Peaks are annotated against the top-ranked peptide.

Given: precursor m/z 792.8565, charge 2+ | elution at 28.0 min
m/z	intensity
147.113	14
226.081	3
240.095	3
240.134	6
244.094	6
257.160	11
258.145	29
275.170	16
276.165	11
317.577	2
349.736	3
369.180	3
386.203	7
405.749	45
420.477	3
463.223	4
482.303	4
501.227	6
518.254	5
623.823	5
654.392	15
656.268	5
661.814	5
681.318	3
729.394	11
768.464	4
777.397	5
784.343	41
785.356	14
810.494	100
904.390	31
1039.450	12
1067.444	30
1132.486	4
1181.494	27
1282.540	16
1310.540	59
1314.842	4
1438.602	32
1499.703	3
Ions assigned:
147.113	y1
226.081	EN-18 internal
244.094	EN internal
257.160	y2-18
258.145	y2-17
275.170	y2
386.203	y3-18
501.227	y4-17
518.254	y4
661.814	y10^2+
681.318	y5
784.343	precursor-17^2+
904.390	b7
1039.450	a8
1067.444	b8
1181.494	b9
1282.540	a10
1310.540	b10
1438.602	b11
Sequence: FDRENQNYNEQK [99%]
PTMs: none | Calculated monoisotopic mass: 1583.6964 Da | Precursor mass error: +1.3 ppm | Share of listed intensity explained: 58%

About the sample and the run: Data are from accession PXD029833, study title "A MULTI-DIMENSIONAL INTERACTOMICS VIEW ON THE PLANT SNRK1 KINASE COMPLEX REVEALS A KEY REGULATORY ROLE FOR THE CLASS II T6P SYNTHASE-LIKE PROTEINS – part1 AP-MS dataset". Source organism: Arabidopsis thaliana. Protease: trypsin.